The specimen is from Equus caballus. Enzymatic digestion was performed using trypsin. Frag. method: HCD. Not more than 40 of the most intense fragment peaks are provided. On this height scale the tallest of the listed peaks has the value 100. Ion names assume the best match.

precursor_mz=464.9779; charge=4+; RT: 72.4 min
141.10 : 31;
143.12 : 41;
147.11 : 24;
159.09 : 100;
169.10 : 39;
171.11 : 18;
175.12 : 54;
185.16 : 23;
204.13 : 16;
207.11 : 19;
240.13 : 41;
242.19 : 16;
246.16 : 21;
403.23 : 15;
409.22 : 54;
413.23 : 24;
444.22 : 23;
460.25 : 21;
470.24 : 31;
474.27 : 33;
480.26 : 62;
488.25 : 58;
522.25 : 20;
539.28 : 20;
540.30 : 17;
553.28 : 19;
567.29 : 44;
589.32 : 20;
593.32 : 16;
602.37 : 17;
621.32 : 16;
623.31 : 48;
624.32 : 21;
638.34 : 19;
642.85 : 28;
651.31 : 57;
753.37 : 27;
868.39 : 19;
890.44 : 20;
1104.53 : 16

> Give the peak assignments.
y1	175.12
y2	246.16
y3	409.22
y4	480.26
y5	567.29
y6	753.37
y7	868.39
b4	488.25
b5	651.31
b8	890.44
b10	1104.53
b4-H2O	470.24
a4	460.25
a5	623.31
internal-PA-CO	141.10
internal-AV-CO	143.12
internal-PA	169.10
internal-AV	171.11
internal-PAA	240.13
immonium W	159.09

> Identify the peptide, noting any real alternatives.
RETTYPAAVDWSAYAR (firm)

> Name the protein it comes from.
CN hydrolase domain-containing protein (A0A9L0RVT4), residues 311 to 326.

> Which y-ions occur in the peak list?
y1, y2, y3, y4, y5, y6 and y7.

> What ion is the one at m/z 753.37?
It is y6 at m/z 753.37: the last 6 residues (WSAYAR), charge 1+.